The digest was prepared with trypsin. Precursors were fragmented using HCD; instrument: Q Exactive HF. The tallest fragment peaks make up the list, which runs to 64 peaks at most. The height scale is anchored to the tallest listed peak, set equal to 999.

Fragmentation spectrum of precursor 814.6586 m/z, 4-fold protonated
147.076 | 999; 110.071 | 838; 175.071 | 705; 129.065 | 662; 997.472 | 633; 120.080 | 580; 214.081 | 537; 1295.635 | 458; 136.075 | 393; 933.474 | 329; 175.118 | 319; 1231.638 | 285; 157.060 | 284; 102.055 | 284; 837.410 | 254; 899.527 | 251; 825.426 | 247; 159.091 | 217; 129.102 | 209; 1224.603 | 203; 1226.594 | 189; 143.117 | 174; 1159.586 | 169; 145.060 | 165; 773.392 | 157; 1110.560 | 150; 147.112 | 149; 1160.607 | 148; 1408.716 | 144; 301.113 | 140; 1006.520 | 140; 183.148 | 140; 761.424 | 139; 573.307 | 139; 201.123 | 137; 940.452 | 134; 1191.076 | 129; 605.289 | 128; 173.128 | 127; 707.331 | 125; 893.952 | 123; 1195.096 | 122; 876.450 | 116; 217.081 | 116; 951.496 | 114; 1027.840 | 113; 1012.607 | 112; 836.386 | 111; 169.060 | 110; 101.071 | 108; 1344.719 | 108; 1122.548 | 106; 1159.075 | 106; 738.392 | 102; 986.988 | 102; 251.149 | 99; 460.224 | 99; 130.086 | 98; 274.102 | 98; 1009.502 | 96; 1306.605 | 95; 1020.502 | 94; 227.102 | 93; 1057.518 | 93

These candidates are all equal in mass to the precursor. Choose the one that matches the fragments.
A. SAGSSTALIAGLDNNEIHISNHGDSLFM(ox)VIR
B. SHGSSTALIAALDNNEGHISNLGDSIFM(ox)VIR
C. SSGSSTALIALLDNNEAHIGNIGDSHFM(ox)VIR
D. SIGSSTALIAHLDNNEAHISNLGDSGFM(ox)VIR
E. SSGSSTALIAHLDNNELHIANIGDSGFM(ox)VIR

The answer is SSGSSTALIAHLDNNELHIANIGDSGFM(ox)VIR, option E. Compare the matched b and y ions: 2 for A, 3 for B, 6 for C, 9 for D and 15 for E.

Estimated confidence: near certain, 99%
Identified fragments: [(102.055, "Imm-E"), (110.071, "Imm-H"), (120.080, "Imm-F"), (145.060, "internal SG"), (147.076, "a2"), (157.060, "b2-H2O"), (175.071, "b2"), (175.118, "y1"), (214.081, "b3-H2O"), (251.149, "internal HL"), (301.113, "b4-H2O"), (738.392, "y6"), (761.424, "y7-CH4SO"), (773.392, "y14^2"), (825.426, "y7"), (876.450, "y8-CH4SO"), (933.474, "y9-CH4SO"), (940.452, "y8"), (997.472, "y9"), (1027.840, "b30^3"), (1110.560, "y10"), (1122.548, "y20^2"), (1159.075, "y21-CH4SO^2"), (1159.586, "y21-CH4SO^2 isotope"), (1160.607, "y11-CH4SO"), (1191.076, "y21^2"), (1224.603, "y11"), (1226.594, "y22^2"), (1231.638, "y12-CH4SO"), (1295.635, "y12"), (1344.719, "y13-CH4SO"), (1408.716, "y13")]